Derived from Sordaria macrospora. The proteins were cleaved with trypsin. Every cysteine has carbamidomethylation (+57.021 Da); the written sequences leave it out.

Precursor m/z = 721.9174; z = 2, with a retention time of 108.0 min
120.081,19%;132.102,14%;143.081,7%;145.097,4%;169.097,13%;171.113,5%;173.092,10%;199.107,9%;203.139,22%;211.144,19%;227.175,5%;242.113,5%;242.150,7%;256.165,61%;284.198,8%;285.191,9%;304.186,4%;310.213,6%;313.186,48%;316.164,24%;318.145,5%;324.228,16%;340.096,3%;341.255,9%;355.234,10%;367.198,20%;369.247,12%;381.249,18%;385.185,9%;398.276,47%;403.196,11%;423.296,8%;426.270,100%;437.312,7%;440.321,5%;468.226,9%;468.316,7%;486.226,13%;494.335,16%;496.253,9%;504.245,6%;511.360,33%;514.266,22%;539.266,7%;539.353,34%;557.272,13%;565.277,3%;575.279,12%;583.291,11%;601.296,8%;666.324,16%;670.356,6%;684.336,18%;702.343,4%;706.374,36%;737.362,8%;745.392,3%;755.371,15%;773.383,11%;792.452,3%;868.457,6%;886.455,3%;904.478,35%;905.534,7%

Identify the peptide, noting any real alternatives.
AALLGIPTPAFSTAL (confident, 99%)

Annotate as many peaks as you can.
F immonium (120.081) | y1 (132.102) | b2 (143.081) | y2 (203.139) | b3 (256.165) | internal LLG (284.198) | y3 (304.186) | internal PAF (316.164) | a4 (341.255) | internal ALLG (355.234) | internal PTPA (367.198) | b4 (369.247) | internal LGIP (381.249) | a5 (398.276) | internal PAFS (403.196) | b5 (426.270) | internal PAFST (504.245) | a6 (511.360) | internal PTPAF (514.266) | b6 (539.353) | internal PAFSTA (575.279) | internal PTPAFS (601.296) | y7 (706.374) | y9 (904.478)

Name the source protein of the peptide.
6-phosphogluconate dehydrogenase, decarboxylating (SMACR_02832, A0A8S9A005), residues 415 to 429.

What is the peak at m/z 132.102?
That's y1 at m/z 132.102, in other words the last residue (L), charge 1+.

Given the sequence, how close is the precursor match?
Calculated m/z 721.9163 implies an error of +1.5 ppm.

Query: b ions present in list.
b2, b3, b4, b5 and b6.